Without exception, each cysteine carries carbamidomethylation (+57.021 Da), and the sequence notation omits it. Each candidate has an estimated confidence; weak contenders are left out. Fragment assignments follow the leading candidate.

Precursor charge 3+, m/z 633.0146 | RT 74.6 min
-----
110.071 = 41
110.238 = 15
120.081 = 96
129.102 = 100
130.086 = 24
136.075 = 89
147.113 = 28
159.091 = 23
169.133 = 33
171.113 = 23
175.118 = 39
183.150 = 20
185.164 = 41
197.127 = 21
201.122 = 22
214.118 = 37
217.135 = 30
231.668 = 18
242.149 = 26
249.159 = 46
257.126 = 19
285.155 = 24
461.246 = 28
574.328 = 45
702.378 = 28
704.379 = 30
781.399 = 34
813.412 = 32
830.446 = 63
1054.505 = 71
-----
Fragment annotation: 175.12: y1, 214.12: b2, 242.15: internal AAV, 257.13: internal NAA, 285.16: b3, 461.25: y4, 574.33: y5, 813.41: y7-NH3, 830.45: y7
Best match: VNAAAAVAQSAIQQLQASR
Assignment confidence: fairly confident, 90%
Other contenders: none close
Mods: none | Elemental formula: C79H137N27O27 | Calculated monoisotopic mass: 1896.0177 Da | Mass error: +2.2 ppm | Intensity explained: 27% | Bond coverage: 6 of 18 | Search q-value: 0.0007 | Protein: RNA-binding protein 5 isoform X1 (LOC410688, A0A7M7LTC8)

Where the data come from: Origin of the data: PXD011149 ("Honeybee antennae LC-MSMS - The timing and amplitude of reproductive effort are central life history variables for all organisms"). The sample is from Apis mellifera. Enzyme: trypsin. Instrument | Q Exactive.